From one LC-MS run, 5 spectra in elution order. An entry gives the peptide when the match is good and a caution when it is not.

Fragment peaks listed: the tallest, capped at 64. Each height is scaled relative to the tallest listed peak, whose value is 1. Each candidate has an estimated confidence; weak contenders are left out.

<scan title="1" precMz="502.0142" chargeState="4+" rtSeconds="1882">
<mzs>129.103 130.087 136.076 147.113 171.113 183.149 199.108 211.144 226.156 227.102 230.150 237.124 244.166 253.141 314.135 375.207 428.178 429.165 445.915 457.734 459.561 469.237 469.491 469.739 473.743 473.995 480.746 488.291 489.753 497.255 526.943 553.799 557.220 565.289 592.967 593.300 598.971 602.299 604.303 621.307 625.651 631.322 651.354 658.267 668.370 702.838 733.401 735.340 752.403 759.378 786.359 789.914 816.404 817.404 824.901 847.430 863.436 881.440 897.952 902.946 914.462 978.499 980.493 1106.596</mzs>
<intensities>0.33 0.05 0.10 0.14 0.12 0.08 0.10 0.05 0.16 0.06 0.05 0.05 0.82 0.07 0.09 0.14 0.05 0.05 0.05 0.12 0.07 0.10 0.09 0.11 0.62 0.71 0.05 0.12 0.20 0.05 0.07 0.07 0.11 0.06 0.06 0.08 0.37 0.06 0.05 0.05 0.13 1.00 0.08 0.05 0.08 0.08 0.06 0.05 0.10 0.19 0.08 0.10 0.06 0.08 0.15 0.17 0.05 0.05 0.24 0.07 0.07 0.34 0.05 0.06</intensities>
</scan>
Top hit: LPTDN(deam)QTKKPETYLMPK
Match probability: 0.60
Close rivals: LPTDNQ(deam)TKKPETYLMPK (confidence 0.35)
The peaks do not settle the modification site.
Fragment ions for the leading candidate: y1-H2O at 129.103 | y1-NH3 at 130.087 | immonium Y at 136.076 | y1 at 147.113 | internal PT-CO at 171.113 | a2 at 183.149 | internal PT at 199.108 | b2 at 211.144 | y2-H2O at 226.156 | internal PE at 227.102 | internal TK at 230.150 | y2 at 244.166 | internal PTD at 314.135 | y3 at 375.207 | internal PTDN(deam) at 429.165 | y11^3 at 445.915 | y16^4 at 473.743 | y16^4 M+1 at 473.995 | y8-H2O^2 at 480.746 | y4 at 488.291 | y8^2 at 489.753 | y13^3 at 526.943 | y9^2 at 553.799 | internal PTDN(deam)Q at 557.220 | y14^3 at 565.289 | y15^3 at 598.971 | internal PETYL at 604.303 | y16^3 at 631.322 | y5 at 651.354 | internal PTDN(deam)QT at 658.267 | y11^2 at 668.370 | internal PETYLM at 735.340 | y6 at 752.403 | b13^2 at 759.378 | y13^2 at 789.914 | y14^2 at 847.430 | y7-H2O at 863.436 | y7 at 881.440 | y15^2 at 897.952 | y8 at 978.499 | y9 at 1106.596

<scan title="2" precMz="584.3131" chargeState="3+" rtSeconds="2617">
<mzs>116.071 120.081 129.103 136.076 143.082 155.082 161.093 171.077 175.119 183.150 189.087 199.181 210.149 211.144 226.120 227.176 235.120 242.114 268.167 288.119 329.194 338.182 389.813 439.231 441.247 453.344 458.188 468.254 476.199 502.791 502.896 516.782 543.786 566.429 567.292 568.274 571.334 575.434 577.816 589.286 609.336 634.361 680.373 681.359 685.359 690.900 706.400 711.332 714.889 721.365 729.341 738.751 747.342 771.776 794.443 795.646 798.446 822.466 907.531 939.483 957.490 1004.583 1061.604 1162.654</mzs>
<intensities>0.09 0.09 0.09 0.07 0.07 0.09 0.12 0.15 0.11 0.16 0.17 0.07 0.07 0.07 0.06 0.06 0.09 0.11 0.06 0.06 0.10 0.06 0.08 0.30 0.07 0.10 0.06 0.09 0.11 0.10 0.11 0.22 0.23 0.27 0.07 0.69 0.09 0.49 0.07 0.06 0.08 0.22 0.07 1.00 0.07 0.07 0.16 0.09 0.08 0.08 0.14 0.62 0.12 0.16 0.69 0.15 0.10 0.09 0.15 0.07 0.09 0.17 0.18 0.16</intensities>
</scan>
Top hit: STATDITGPIILQ(deam)TYR
Match probability: 0.99
Chemical formula: C77H127N19O27
Fragment ions: immonium Y at 136.076 | internal GP at 155.082 | a2 at 161.093 | b2-H2O at 171.077 | y1 at 175.119 | internal PI-CO at 183.150 | b2 at 189.087 | internal II-CO at 199.181 | internal PI at 211.144 | internal II at 227.176 | b3-H2O at 242.114 | internal GPI at 268.167 | internal ATD at 288.119 | y2 at 338.182 | y3 at 439.231 | b5-H2O at 458.188 | b5 at 476.199 | y8^2 at 502.791 | y4 at 568.274 | b6 at 589.286 | y5 at 681.359 | b8-H2O at 729.341 | y6 at 794.443 | y7 at 907.531 | b10-H2O at 939.483 | b10 at 957.490 | y8 at 1004.583 | y9 at 1061.604 | y10 at 1162.654

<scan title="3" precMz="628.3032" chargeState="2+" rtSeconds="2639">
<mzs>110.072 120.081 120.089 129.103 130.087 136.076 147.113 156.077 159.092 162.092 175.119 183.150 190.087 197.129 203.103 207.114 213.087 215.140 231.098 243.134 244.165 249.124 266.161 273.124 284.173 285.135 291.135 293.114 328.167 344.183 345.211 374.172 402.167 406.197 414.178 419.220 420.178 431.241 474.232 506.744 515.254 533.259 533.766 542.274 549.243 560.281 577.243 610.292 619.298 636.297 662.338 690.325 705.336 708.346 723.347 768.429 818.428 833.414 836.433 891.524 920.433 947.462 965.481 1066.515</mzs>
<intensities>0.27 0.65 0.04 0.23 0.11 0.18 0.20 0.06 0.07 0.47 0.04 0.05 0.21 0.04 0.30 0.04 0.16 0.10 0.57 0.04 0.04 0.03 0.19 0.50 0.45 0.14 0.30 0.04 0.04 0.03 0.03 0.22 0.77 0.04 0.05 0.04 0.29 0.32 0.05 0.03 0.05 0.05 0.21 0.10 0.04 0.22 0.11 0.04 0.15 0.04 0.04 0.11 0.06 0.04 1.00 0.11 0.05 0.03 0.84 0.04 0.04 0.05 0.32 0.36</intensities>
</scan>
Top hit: (ac)-FTEIYEFHK
Match probability: 0.99
Chemical formula: C61H82N12O17
Fragment ions: immonium H at 110.072 | immonium F at 120.081 | y1-H2O at 129.103 | y1-NH3 at 130.087 | immonium Y at 136.076 | y1 at 147.113 | a1 at 162.092 | b1 at 190.087 | internal TE-CO at 203.103 | internal TE-H2O at 213.087 | internal EI-CO at 215.140 | internal TE at 231.098 | internal EI at 243.134 | y2-H2O at 266.161 | b2-H2O at 273.124 | y2 at 284.173 | internal FH at 285.135 | b2 at 291.135 | internal YE at 293.114 | internal TEI at 344.183 | b3-H2O at 402.167 | internal EIY at 406.197 | internal EFH at 414.178 | b3 at 420.178 | y3 at 431.241 | y7-H2O^2 at 474.232 | b4-H2O at 515.254 | b4 at 533.259 | y8^2 at 533.766 | y4-H2O at 542.274 | y4 at 560.281 | internal YEFH at 577.243 | parent-H2O^2 at 619.298 | y5-H2O at 705.336 | y5 at 723.347 | y6-H2O at 818.428 | y6 at 836.433 | y7-H2O at 947.462 | y7 at 965.481 | y8 at 1066.515

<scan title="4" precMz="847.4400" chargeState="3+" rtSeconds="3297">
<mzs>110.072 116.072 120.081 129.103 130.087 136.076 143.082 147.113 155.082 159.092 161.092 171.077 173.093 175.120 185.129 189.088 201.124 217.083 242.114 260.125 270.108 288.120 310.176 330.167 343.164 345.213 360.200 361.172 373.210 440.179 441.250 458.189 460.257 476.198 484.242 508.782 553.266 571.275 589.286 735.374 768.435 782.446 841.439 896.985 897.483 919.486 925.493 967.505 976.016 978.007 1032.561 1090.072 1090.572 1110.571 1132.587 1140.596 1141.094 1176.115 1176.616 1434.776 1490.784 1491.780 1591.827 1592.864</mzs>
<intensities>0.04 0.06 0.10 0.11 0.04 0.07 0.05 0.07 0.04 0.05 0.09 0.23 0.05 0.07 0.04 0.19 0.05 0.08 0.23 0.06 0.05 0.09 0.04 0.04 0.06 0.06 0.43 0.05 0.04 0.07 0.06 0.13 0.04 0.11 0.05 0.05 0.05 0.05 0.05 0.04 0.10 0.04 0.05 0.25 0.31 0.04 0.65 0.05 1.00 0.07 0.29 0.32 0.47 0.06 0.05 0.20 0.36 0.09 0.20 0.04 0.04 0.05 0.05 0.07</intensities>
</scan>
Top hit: STATDITGPIILQ(deam)TYRAIANYEK
Match probability: 0.80
Close rivals: STATDITGPIILQTYRAIADYEK (confidence 0.05)
The fragments do not clearly separate these candidates.
Fragment ions for the leading candidate: y1-H2O at 129.103 | y1-NH3 at 130.087 | immonium Y at 136.076 | y1 at 147.113 | a2 at 161.092 | b2-H2O at 171.077 | b2 at 189.088 | b3-H2O at 242.114 | b3 at 260.125 | internal ATD-H2O at 270.108 | internal ATD at 288.120 | internal TDI at 330.167 | b4-H2O at 343.164 | b4 at 361.172 | b5-H2O at 458.189 | b5 at 476.198 | y4 at 553.266 | b6-H2O at 571.275 | b6 at 589.286 | parent-H2O^3 at 841.439 | y15^2 at 897.483 | y17-H2O^2 at 967.505 | y19^2 at 1090.572 | y9-NH3 at 1110.571 | y20-NH3^2 at 1132.587 | y20^2 at 1141.094 | y21^2 at 1176.616

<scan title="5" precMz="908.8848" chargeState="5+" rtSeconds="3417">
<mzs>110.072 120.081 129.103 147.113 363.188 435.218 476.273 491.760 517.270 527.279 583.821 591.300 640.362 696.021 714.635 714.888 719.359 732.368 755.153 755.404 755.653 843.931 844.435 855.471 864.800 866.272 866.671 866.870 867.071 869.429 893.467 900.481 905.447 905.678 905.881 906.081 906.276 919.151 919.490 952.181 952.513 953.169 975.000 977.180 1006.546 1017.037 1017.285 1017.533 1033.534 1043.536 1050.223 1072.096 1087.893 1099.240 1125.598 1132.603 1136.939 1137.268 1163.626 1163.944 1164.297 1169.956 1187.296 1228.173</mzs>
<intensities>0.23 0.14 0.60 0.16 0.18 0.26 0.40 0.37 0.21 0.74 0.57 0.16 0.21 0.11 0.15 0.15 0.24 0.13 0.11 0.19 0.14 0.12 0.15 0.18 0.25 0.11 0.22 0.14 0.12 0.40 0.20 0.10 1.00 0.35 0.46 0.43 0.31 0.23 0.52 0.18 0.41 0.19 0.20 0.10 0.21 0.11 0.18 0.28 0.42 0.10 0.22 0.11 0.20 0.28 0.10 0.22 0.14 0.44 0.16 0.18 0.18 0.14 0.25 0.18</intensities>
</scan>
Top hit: (ac)-GDTFIRHIALLGFEKRFVPSQHYVYMFLVKWQDLSEK
Match probability: 0.90
Chemical formula: C215H319N53O54S
Fragment ions: immonium H at 110.072 | immonium F at 120.081 | y1-H2O at 129.103 | y1 at 147.113 | y3 at 363.188 | b7^2 at 435.218 | y4 at 476.273 | b8^2 at 491.760 | y8^2 at 517.270 | b9^2 at 527.279 | b10^2 at 583.821 | y5 at 591.300 | b11^2 at 640.362 | y16^3 at 696.021 | y6 at 719.359 | b6 at 732.368 | y13^2 at 843.931 | y13^2 M+1 at 844.435 | b22^3 at 864.800 | b7 at 869.429 | y14^2 at 893.467 | y7 at 905.447 | b23^3 at 919.151 | b23^3 M+1 at 919.490 | b24^3 at 952.181 | b24^3 M+1 at 952.513 | y15^2 at 975.000 | y8 at 1033.534 | y16^2 at 1043.536 | b26^3 at 1050.223 | b18^2 at 1072.096 | y26^3 at 1087.893 | b27^3 at 1099.240 | y9 at 1132.603 | b28^3 at 1136.939 | b28^3 M+1 at 1137.268 | b29^3 at 1169.956 | b21^2 at 1228.173

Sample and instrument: Sample source (organism): Homo sapiens. Enzyme used for proteolysis: trypsin. Which fragmentation method? HCD.